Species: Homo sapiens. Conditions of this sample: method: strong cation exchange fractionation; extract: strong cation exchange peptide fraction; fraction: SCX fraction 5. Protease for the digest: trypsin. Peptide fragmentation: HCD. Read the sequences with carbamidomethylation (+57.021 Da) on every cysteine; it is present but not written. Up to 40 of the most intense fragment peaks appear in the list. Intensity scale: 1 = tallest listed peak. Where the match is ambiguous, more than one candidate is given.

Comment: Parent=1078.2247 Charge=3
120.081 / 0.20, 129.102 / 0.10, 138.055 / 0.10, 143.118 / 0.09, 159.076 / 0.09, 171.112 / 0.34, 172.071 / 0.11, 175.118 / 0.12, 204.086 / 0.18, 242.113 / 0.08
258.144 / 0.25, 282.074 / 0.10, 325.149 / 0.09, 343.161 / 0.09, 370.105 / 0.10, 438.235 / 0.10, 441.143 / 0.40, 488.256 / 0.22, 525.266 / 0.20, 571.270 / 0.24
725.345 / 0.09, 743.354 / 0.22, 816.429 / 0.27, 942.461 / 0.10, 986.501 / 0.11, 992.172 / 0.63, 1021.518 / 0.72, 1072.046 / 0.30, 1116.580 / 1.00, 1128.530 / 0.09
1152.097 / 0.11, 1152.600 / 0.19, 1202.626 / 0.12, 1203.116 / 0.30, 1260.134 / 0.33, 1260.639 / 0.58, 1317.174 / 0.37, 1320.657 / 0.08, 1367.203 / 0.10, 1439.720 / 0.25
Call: VASPGSTIDTAPLSSVDSLINKFDSQLGGQAR isolated at M+1
Posterior probability: 0.90
Calculated mass: 3230.6419 Da
Matched intensity: 55%
Precursor neutral mass: 3231.652 Da (M+1 peak)
Peak annotations:
120.081 / 0.20 immonium F, 129.102 / 0.10 ?, 138.055 / 0.10 ?, 143.118 / 0.09 a2, 159.076 / 0.09 ?, 171.112 / 0.34 b2, 172.071 / 0.11 ?, 175.118 / 0.12 y1, 204.086 / 0.18 ?, 242.113 / 0.08 int SPG
258.144 / 0.25 b3, 282.074 / 0.10 ?, 325.149 / 0.09 ?, 343.161 / 0.09 int PGST, 370.105 / 0.10 ?, 438.235 / 0.10 ?, 441.143 / 0.40 ?, 488.256 / 0.22 y5, 525.266 / 0.20 ?, 571.270 / 0.24 int PGSTID
725.345 / 0.09 ?, 743.354 / 0.22 ?, 816.429 / 0.27 y8, 942.461 / 0.10 ?, 986.501 / 0.11 ?, 992.172 / 0.63 y29 3+, 1021.518 / 0.72 ?, 1072.046 / 0.30 ?, 1116.580 / 1.00 y21 2+, 1128.530 / 0.09 ?
1152.097 / 0.11 y22 2+, 1152.600 / 0.19 y22 2+ iso1, 1202.626 / 0.12 y23 2+, 1203.116 / 0.30 ?, 1260.134 / 0.33 y24 2+, 1260.639 / 0.58 y24 2+ iso1, 1317.174 / 0.37 ?, 1320.657 / 0.08 y12, 1367.203 / 0.10 y26 2+, 1439.720 / 0.25 ?